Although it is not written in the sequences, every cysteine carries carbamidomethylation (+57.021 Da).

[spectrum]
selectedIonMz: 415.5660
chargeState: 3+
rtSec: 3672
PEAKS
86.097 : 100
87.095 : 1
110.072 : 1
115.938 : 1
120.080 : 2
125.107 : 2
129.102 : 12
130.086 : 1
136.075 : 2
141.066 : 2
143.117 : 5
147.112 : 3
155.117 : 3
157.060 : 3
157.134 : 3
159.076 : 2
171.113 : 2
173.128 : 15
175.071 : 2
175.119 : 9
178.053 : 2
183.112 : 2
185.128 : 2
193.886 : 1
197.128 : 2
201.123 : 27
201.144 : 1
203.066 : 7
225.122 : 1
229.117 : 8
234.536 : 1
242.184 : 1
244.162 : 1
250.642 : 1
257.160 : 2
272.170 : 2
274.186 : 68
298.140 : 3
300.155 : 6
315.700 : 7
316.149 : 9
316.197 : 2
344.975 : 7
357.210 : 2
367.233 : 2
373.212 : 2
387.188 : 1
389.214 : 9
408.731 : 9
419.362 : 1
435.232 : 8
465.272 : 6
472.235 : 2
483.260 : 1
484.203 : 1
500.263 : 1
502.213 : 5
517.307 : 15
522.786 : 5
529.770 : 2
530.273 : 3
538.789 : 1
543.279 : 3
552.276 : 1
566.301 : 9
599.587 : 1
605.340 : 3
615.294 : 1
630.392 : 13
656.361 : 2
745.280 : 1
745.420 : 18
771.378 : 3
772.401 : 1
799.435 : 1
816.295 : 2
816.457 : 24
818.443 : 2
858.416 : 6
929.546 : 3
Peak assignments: 86.097 = immonium L/I; 157.134 = internal-IA-CO; 173.128 = a2; 175.071 = internal-SD-CO; 175.119 = y1; 183.112 = b2-H2O; 185.128 = internal-IA; 201.123 = b2; 203.066 = internal-SD; 229.117 = internal-DI; 242.184 = internal-IK; 250.642 = y4-NH3++; 257.160 = y2-NH3; 274.186 = y2; 298.140 = b3-H2O; 300.155 = internal-DIA; 315.700 = y5++; 316.149 = b3; 357.210 = internal-DIK; 373.212 = y6++; 387.188 = internal-SDIA; 389.214 = y3; 408.731 = y7++; 465.272 = y8++; 472.235 = internal-DIKD; 517.307 = y4; 522.786 = y9++; 566.301 = y10++; 615.294 = b6; 630.392 = y5; 745.420 = y6; 799.435 = y7-NH3; 816.457 = y7; 929.546 = y8
Candidates:
1) LSDIADIKDVR (secure, 99%)
Formula: C53H93N15O19; Theoretical neutral mass: 1243.6772 Da; Intensity explained: 77%; Backbone bonds with an ion: 10 of 10; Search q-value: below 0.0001; Protein match: Transporter involved in surfactin self-resistance (BATR1942_00890, A0ABM5LTE9); Protein positions: 292-302; Protein's organism: Bacillus atrophaeus; Order not shown by the fragments: none

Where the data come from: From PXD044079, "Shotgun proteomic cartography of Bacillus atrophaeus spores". The material is from Bacillus atrophaeus ATCC 9372. Recorded for this sample: strain: ATCC 9372; material: spores; extract: SDS-PAGE single band, trypsin digest. Cleaved with trypsin. Spectra were acquired on Q Exactive HF.